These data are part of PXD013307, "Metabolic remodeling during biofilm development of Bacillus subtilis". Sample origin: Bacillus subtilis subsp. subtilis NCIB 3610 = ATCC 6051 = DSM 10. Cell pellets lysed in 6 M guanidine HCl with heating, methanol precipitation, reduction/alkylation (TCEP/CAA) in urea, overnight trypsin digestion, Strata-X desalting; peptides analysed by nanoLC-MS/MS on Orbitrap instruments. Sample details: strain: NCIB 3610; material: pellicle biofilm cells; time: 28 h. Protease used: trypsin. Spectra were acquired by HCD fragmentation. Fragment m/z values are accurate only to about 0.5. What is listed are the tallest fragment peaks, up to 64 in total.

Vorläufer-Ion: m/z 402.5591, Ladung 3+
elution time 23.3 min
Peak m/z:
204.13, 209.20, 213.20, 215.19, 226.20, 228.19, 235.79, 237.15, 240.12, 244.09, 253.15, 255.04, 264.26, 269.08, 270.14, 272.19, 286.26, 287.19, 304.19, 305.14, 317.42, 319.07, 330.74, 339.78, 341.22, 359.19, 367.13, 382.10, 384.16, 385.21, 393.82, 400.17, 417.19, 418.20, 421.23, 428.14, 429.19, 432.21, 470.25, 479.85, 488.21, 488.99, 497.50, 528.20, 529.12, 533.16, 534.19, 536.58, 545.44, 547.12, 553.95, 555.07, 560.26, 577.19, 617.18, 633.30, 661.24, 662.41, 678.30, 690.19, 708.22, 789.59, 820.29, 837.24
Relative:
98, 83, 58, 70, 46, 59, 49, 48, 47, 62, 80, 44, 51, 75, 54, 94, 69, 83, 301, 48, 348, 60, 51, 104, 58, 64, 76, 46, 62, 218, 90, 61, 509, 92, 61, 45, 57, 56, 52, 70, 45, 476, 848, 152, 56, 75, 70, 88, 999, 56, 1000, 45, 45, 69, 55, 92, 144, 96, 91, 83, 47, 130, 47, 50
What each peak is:
y2 +ER: 304.19
y3 +I: 417.19
y3++: 209.20
y4 +Q: 545.44
y7++ +REY: 497.50
y8++ +I: 553.95
b2 +VI: 213.20
b5 +REY: 661.24
b6 +Q: 789.59
y2-NH3: 287.19
y4-NH3: 528.20
y3 M+1: 418.20
y4-NH3 M+1: 529.12
Peptide matches: {"VIREYQIER": "confident, 99%"}
Modifications: none | Mass error: -0.8 ppm | Bond coverage: 5 of 8 | From protein: Repressor Rok (rok, O34857) | Residues: 22-30 | Taxon: Bacillus subtilis